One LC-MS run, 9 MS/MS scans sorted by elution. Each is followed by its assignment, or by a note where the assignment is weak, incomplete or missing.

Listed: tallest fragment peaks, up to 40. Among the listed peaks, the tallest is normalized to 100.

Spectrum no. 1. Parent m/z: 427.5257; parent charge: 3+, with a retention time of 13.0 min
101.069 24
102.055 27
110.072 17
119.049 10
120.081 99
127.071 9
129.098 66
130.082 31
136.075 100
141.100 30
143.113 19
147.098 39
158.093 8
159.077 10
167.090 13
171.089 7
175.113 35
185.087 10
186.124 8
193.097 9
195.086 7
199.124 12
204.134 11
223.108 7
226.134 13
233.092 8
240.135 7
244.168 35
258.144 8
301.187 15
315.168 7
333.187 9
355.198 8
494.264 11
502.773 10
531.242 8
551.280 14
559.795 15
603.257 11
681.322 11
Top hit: KESE(cam)FDDEPK
Confidence: less likely
Other possibilities: K(cam)ESEFDDEPK, less likely; (cam)-KESEFDDEPK, less likely; KE(cam)SEFDDEPK, less likely
Localization is not certain.
Observed mass: 1279.555 Da
Fragment ions for the first candidate: {"imm(E)": 102.055, "imm(F)": 120.081, "b2-H2O": 240.135, "y2": 244.168, "b2": 258.144, "y3-H2O": 355.198, "b4": 531.242, "y5": 603.257}

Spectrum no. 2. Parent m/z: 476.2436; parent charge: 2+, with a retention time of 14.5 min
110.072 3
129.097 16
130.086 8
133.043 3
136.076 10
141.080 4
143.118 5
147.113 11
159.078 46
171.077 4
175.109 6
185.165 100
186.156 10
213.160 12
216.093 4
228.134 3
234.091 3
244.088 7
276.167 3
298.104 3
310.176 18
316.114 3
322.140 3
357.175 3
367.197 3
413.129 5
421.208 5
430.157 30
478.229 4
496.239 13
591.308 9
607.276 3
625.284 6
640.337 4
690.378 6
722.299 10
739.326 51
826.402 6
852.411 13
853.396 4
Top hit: VINEE(cam)YK
Confidence: more likely than not
Observed mass: 950.473 Da
Fragment ions: {"y1-NH3": 130.086, "imm(Y)": 136.076, "y1": 147.113, "a2": 185.165, "b2": 213.160, "int. IN": 228.134, "int. EE(cam)-H2O": 298.104, "y2": 310.176, "int. EE(cam)": 316.114, "int. INE": 357.175, "int. NEE(cam)": 430.157, "y3-H2O": 478.229, "y3": 496.239, "y4-H2O": 607.276, "y4": 625.284, "y5-NH3": 722.299, "y5": 739.326, "y6": 852.411}

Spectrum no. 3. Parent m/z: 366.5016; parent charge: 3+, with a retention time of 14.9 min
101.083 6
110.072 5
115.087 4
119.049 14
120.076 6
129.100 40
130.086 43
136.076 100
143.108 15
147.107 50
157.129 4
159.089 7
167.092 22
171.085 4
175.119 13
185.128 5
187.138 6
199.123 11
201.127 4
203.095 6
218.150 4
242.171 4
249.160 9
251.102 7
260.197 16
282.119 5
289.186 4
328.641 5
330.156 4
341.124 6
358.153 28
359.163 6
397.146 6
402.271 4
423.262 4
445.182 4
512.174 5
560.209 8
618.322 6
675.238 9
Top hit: YH(cam)SDDYIK
Confidence: about even
Other possibilities: (cam)-YHSDDYIK, less likely
Localization is not certain.
Observed mass: 1096.483 Da
Fragment ions for the first candidate: {"imm(H)": 110.072, "y1-NH3": 130.086, "imm(Y)": 136.076, "y2": 260.197, "int. H(cam)S": 282.119, "a2": 330.156, "b2": 358.153, "int. H(cam)SD": 397.146, "y3": 423.262, "b3": 445.182, "int. H(cam)SDD": 512.174, "b4": 560.209, "b5": 675.238}

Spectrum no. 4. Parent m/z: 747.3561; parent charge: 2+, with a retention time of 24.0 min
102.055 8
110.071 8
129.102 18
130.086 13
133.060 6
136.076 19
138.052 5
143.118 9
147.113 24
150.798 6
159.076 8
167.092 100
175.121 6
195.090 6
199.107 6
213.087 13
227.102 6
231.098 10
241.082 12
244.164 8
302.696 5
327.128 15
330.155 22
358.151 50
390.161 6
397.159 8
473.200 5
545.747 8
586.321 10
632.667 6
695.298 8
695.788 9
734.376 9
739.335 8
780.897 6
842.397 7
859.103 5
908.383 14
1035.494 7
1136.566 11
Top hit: H(cam)YTFASGSPDNIK
Confidence: less likely
Other possibilities: (cam)-HYTFASGSPDNIK, less likely
Localization is not certain.
Observed mass: 1492.698 Da
Fragment ions for the first candidate: {"imm(H)": 110.071, "y1-H2O": 129.102, "y1-NH3": 130.086, "imm(Y)": 136.076, "y1": 147.113, "int. AS": 159.076, "a1": 167.092, "int. PD": 213.087, "int. PDN": 327.128, "a2": 330.155, "b2": 358.151, "y5": 586.321, "b8": 908.383, "y10": 1035.494, "y11": 1136.566}

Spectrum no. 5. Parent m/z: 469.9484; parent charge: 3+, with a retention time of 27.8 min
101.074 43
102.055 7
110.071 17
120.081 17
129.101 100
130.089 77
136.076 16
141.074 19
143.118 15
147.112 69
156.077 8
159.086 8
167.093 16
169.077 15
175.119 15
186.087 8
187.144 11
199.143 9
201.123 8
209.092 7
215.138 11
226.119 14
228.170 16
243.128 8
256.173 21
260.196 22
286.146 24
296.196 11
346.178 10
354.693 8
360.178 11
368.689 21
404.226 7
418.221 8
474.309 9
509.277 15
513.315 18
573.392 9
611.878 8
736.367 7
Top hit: ANKLDH(cam)VVTIIK
Confidence: about even
Other possibilities: ANK(cam)LDHVVTIIK, less likely; ANKLD(cam)HVVTIIK, less likely
Localization is not certain.
Observed mass: 1406.823 Da
Fragment ions for the first candidate: {"imm(H)": 110.071, "y1-H2O": 129.101, "y1": 147.112, "b2": 186.087, "y3++": 187.144, "y2": 260.196, "b6-NH3++": 360.178, "b6++": 368.689, "b7++": 418.221, "b9-H2O++": 509.277, "y5": 573.392, "y10++": 611.878, "b6": 736.367}

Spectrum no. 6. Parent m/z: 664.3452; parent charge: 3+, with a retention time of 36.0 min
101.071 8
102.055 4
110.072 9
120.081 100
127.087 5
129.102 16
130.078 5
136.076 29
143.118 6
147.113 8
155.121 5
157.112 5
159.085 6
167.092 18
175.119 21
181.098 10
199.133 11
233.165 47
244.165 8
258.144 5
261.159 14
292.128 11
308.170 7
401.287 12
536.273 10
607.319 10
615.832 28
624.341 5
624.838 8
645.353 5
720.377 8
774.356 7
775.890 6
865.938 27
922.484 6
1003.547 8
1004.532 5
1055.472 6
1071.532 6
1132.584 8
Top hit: FLYQLH(cam)ETEKEDLIR
Confidence: more likely than not
Observed mass: 1990.014 Da
Fragment ions: {"imm(Q)": 101.071, "imm(E)": 102.055, "imm(H)": 110.072, "imm(F)": 120.081, "imm(Y)": 136.076, "y1": 175.119, "a2": 233.165, "int. EK": 258.144, "b2": 261.159, "int. YQ": 292.128, "int. LH(cam)": 308.170, "y3": 401.287, "y5": 645.353, "y11++": 720.377, "y12-NH3++": 775.890, "y13++": 865.938, "y14++": 922.484, "y8": 1003.547, "b8-H2O": 1071.532, "y9": 1132.584}

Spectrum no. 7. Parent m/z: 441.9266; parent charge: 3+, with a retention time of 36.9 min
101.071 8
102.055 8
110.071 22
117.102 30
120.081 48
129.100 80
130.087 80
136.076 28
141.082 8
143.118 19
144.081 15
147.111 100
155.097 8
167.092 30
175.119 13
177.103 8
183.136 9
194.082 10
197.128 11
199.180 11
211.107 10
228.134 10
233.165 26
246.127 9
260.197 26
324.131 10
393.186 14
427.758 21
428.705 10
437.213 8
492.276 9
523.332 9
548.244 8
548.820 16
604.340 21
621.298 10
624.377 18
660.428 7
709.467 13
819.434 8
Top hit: VQIEH(cam)ISSLIK
Confidence: more likely than not
Observed mass: 1322.758 Da
Fragment ions: {"imm(Q)": 101.071, "imm(E)": 102.055, "imm(H)": 110.071, "y1-H2O": 129.100, "y1-NH3": 130.087, "y1": 147.111, "b2-NH3": 211.107, "b2": 228.134, "y2": 260.197, "y7++": 427.758, "int. IEH(cam)": 437.213, "y8++": 492.276, "y9++": 548.820, "y10-NH3++": 604.340, "y6": 660.428}

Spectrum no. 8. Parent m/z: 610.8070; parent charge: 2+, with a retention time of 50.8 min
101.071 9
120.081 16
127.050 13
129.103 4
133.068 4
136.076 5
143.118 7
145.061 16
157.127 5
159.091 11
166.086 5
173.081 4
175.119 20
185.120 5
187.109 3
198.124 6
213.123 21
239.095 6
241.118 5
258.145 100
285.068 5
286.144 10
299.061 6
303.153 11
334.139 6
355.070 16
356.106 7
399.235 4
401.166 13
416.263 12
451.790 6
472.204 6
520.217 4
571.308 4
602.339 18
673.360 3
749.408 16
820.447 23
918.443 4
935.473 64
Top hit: (cam)-DIDAFWLQR
Confidence: more likely than not
Observed mass: 1219.599 Da
Fragment ions: {"imm(Q)": 101.071, "imm(F)": 120.081, "a1": 145.061, "imm(W)": 159.091, "y1": 175.119, "a2": 258.145, "b2": 286.144, "int. DAF": 334.139, "y3-NH3": 399.235, "b3": 401.166, "y3": 416.263, "b4": 472.204, "int. DAFW": 520.217, "y4": 602.339, "y5": 749.408, "y6": 820.447, "b7": 918.443, "y7": 935.473}

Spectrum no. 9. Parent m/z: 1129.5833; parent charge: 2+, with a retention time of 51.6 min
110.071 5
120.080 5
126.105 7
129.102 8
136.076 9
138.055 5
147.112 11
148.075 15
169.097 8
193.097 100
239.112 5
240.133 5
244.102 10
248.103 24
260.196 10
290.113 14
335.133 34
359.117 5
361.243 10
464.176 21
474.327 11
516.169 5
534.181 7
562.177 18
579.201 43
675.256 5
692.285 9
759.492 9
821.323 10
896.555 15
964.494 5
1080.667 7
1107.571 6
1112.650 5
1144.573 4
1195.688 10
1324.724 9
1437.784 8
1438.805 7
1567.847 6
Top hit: (cam)-YNEDLELEDAIHTAILTLK
Confidence: more likely than not
Observed mass: 2257.152 Da
Fragment ions: {"imm(H)": 110.071, "y1-H2O": 129.102, "imm(Y)": 136.076, "y1": 147.112, "a1": 193.097, "int. HT": 239.112, "y2": 260.196, "b2": 335.133, "int. NED": 359.117, "y3": 361.243, "b3": 464.176, "y4": 474.327, "b4-NH3": 562.177, "b4": 579.201, "b5-NH3": 675.256, "b5": 692.285, "y7": 759.492, "b6": 821.323, "y8": 896.555, "y10": 1080.667, "y11": 1195.688, "y12": 1324.724}

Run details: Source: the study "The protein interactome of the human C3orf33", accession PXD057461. Species of origin: Homo sapiens. The study maps the protein interaction partners of the poorly characterised human protein C3orf33. U2OS cells stably expressing C3orf33 with an N-terminal or C-terminal 3xFlag tag were used for anti-Flag affinity purification followed by mass spectrometry. RIPA/IP buffer lysis, anti-Flag M2 magnetic bead pull-down, 3xFlag peptide elution, reduction, alkylation, trypsin digestion, C18 desalting; LC-MS/MS on Q Exactive. Experimental condition: strain: U2OS; material: cells; genotype: stable expression of 3xFlag-tagged C3orf33; treatment: anti-Flag affinity purification; medium: DMEM high glucose with 10% FBS; extract: anti-Flag bead eluate (3xFlag peptide competition). Digestion enzyme: trypsin. Instrument | Q Exactive.